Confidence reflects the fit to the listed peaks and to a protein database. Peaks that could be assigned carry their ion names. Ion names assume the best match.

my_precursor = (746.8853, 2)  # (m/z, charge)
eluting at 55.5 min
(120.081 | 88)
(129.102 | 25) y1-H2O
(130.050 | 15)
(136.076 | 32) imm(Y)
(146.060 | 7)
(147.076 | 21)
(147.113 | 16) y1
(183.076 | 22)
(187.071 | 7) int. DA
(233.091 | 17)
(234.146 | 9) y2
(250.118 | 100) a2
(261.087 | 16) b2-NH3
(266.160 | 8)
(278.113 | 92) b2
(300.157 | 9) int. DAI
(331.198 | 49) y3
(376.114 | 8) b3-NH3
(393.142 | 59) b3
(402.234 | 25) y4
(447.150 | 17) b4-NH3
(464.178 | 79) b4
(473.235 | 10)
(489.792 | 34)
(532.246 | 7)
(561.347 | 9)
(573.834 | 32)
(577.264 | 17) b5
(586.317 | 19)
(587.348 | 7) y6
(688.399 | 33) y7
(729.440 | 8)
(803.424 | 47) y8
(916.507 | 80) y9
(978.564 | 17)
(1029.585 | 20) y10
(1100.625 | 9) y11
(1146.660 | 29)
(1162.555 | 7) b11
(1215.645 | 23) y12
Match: NYDAIIDTGKAPSK
Estimated confidence: high, 99%
Mods: none; Elemental formula: C65H105N17O23; Calculated mass: 1491.7569 Da; Share of listed intensity explained: 70%; Cleavages seen: 11 of 13

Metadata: Material from Nematostella vectensis was analysed. enzyme=trypsin. Instrument: Q Exactive; fragmentation: HCD.